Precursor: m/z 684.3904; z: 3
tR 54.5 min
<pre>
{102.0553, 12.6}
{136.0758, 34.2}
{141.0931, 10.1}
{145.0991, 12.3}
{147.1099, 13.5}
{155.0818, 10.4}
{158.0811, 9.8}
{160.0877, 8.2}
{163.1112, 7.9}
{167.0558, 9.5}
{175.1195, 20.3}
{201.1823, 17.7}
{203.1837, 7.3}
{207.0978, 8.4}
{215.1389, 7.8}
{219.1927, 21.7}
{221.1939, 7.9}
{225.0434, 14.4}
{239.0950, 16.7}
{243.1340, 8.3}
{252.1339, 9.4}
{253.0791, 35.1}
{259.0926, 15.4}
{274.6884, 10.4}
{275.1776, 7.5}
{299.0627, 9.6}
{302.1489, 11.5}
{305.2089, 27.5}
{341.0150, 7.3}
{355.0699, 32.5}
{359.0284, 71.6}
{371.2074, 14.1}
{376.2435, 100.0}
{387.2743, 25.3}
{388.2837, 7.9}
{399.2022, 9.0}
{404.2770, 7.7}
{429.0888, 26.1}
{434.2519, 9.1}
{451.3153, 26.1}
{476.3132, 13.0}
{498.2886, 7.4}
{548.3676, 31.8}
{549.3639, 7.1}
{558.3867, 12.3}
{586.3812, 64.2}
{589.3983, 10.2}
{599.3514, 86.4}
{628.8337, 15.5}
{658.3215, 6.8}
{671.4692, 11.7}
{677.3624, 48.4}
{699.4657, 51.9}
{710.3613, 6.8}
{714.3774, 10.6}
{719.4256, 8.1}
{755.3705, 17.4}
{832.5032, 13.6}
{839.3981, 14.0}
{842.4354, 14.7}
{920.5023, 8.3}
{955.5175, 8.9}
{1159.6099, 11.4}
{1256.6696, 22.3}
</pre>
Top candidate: not identified
Neutral mass: 2050.149 Da

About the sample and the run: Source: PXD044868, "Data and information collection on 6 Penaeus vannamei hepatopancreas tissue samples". The sample under study is from Penaeus vannamei. Digestion: trypsin. Acquired on Q Exactive HF.